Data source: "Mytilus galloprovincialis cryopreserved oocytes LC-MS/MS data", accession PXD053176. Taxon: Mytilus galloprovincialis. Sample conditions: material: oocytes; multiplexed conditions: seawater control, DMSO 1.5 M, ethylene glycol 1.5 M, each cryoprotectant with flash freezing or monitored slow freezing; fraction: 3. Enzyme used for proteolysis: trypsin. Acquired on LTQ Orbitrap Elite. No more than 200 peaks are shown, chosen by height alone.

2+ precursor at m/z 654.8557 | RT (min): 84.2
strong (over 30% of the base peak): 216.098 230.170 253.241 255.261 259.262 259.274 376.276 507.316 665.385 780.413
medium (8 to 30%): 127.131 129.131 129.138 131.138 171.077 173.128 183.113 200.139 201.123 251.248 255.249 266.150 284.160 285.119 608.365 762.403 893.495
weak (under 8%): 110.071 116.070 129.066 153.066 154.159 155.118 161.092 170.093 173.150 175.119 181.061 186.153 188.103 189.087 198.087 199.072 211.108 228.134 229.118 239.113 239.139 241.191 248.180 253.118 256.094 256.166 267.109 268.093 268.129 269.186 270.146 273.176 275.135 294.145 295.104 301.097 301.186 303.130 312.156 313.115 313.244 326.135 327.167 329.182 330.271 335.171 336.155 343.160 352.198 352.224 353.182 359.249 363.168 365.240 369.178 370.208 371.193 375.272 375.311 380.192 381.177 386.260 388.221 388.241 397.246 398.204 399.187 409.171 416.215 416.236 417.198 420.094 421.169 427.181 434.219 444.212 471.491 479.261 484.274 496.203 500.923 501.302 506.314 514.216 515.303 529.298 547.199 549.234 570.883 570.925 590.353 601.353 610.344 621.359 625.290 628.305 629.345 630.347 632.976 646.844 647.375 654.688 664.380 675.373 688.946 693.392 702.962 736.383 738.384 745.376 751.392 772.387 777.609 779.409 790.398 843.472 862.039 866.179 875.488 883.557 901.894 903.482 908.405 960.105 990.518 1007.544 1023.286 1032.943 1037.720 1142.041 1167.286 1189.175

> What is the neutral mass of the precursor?
1307.697 Da [(m/z − 1.00728) × 2].

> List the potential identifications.
* LSTNIDGTMK(tmt), 99%

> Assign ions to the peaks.
127.131 = reporter | 129.131 = reporter | 129.138 = reporter | 131.138 = reporter | 173.128 = a2 | 183.113 = b2-H2O | 201.123 = b2 | 230.170 = cleaved tag | 284.160 = b3-H2O | 285.119 = internal STN-H2O | 303.130 = internal STN | 329.182 = internal TNI | 343.160 = internal NID | 359.249 = y1-NH3 | 376.276 = y1 | 388.221 = a4 | 398.204 = b4-H2O | 399.187 = b4-NH3 | 416.215 = b4 | 444.212 = internal TNID | 501.302 = a5 | 507.316 = y2 | 529.298 = b5 | 590.353 = y3-H2O | 608.365 = y3 | 647.375 = y4-H2O | 665.385 = y4 | 762.403 = y5-H2O | 780.413 = y5 | 875.488 = y6-H2O | 893.495 = y6 | 990.518 = y7-NH3 | 1007.544 = y7